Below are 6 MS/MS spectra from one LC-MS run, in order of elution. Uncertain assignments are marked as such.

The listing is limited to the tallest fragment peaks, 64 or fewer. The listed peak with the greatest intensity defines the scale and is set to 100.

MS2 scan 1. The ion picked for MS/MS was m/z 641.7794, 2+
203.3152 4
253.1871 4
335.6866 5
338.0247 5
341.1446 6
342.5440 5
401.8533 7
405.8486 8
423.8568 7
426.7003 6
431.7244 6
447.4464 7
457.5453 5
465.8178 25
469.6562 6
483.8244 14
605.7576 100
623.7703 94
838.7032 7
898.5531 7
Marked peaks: no assignments
Suggested sequence: unidentified
Precursor neutral mass: 1281.544 Da

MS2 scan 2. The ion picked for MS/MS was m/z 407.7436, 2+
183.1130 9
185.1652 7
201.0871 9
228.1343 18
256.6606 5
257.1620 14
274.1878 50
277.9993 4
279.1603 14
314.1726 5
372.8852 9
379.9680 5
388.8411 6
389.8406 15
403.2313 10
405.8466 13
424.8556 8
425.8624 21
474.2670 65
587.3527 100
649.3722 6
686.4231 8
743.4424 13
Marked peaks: 403.2313 = y3 +LDR; 474.2670 = y4 +A; 587.3527 = y5 +L; 228.1343 = b2 +VQ
Suggested sequence: VQLALDR
Confidence: 0.90
Elemental formula: C35H63N11O11
Calculated mass: 813.4709 Da
Precursor neutral mass: 813.473 Da

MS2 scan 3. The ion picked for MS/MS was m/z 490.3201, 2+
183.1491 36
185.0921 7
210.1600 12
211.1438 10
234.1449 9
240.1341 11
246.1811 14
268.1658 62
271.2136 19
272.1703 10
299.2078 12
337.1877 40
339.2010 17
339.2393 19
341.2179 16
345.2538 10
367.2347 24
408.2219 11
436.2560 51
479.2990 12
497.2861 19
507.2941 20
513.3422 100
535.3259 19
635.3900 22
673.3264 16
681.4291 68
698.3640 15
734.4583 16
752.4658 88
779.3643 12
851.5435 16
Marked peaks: 246.1811 = y2 +VK; 345.2538 = y3 +V; 513.3422 = y5 +PA; 681.4291 = y7 +PA; 341.2179 = y7^2; 752.4658 = y8 +A; 851.5435 = y9 +V; 299.2078 = b3 +KVA; 635.3900 = b7; 734.4583 = b8 +V; 210.1600 = b2-H2O; 211.1438 = b2-NH3; 271.2136 = a3; 240.1341 = int APA; 268.1658 = int VAP; 337.1877 = int APAP; 339.2010 = int VAPA; 367.2347 = int PAVV; 436.2560 = int PAPAV; 535.3259 = int PAPAVV
Suggested sequence: KVAPAPAVVK
Confidence: 0.99
Elemental formula: C46H82N12O11
Calculated mass: 978.6226 Da
Precursor neutral mass: 978.626 Da

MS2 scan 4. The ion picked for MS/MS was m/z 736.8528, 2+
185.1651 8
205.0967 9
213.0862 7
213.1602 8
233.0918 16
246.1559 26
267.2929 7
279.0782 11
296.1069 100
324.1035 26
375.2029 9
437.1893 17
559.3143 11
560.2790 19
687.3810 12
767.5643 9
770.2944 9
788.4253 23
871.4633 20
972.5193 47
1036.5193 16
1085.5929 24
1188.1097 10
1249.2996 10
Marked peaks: 246.1559 = y2 +AR; 375.2029 = y3 +E; 559.3143 = y5 +AL; 687.3810 = y6 +Q; 788.4253 = y7 +T; 1036.5193 = y9 +TM(+15.99); 324.1035 = b2 +C(+57.02)Y; 437.1893 = b3 +L; 871.4633 = y8-CH4SO; 972.5193 = y9-CH4SO; 296.1069 = a2
Suggested sequence: C(+57.02)YLTM(+15.99)TQALEAR
Confidence: 0.99
Elemental formula: C61H101N17O21S2
Calculated mass: 1471.6799 Da
Precursor neutral mass: 1471.691 Da

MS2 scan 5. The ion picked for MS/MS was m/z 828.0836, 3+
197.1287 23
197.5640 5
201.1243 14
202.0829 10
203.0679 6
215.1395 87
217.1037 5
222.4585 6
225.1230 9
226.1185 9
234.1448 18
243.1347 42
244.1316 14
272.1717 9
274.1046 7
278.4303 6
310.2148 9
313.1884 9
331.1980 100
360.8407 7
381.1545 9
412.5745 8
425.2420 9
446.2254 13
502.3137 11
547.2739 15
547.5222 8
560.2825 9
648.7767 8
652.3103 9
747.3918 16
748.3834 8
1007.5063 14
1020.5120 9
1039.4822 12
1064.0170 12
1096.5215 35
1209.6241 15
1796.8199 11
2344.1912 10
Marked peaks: no assignments
Suggested sequence: unknown
Precursor neutral mass: 2481.229 Da

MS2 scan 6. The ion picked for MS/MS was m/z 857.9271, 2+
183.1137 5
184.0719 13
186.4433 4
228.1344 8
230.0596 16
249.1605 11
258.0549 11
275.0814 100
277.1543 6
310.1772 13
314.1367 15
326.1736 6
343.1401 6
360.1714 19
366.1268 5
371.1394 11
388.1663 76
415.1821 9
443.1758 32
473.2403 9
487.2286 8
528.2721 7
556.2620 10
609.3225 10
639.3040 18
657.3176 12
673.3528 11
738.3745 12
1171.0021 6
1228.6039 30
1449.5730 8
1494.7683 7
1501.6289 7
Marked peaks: 310.1772 = y2 +YK; 473.2403 = y3 +Y; 673.3528 = y5 +TV; 1228.6039 = y10; 275.0814 = b2 +C(+57.02)N; 388.1663 = b3 +L; 487.2286 = b4 +V; 258.0549 = b2-NH3; 371.1394 = b3-NH3; 360.1714 = a3; 228.1344 = int NL; 314.1367 = int PTD; 443.1758 = int PTDE; 556.2620 = int PTDEI
Suggested sequence: C(+57.02)NLVPTDEITVYYK
Confidence: 0.90
Elemental formula: C77H119N17O25S
Calculated mass: 1713.8284 Da
Precursor neutral mass: 1713.840 Da

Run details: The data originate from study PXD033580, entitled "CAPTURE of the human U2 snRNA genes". Organism of origin: Homo sapiens. Experimental condition: strain: HEK293 stably expressing dCas9BAP and BirA; material: crosslinked chromatin; treatment: DSE guide RNA (G3); time: 24 h after guide transfection; extract: streptavidin pull-down of biotinylated dCas9. Enzyme: trypsin. MS instrument: Q Exactive | fragmentation: HCD.